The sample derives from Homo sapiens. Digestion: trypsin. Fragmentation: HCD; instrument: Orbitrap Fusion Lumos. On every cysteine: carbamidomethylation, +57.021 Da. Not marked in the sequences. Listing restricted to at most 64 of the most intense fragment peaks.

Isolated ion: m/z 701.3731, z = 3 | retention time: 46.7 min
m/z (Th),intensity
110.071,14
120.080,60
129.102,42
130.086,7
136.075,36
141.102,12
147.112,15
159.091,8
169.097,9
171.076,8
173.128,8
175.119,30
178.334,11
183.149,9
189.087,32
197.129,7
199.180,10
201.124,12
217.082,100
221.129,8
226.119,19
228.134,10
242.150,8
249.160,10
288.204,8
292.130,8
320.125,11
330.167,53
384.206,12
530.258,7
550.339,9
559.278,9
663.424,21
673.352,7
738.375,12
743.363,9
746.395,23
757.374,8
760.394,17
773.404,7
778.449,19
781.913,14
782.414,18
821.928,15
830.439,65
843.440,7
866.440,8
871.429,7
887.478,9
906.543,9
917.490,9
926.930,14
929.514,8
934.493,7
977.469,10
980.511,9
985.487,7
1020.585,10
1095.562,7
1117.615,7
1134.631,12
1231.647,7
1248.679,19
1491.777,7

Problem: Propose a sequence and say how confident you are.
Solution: SELLPAGWNNNKDLYVLR (prob. 99%)

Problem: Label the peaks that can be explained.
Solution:
217.08	b2
830.44	y14 2+
330.17	b3
136.08	imm(Y)
189.09	a2
175.12	y1
746.40	y12 2+
663.42	y5
226.12	int(PAG)
1248.68	y10
778.45	y6
782.41	y13 2+ M+1
821.93	y14-NH3 2+
781.91	y13 2+
1134.63	y9
141.10	int(PA-CO)
1020.59	y8
169.10	int(PA)
906.54	y7
550.34	y4
159.09	imm(W)
288.20	y2
773.40	y13-NH3 2+
1491.78	y12
1117.62	y9-NH3
1231.65	y10-NH3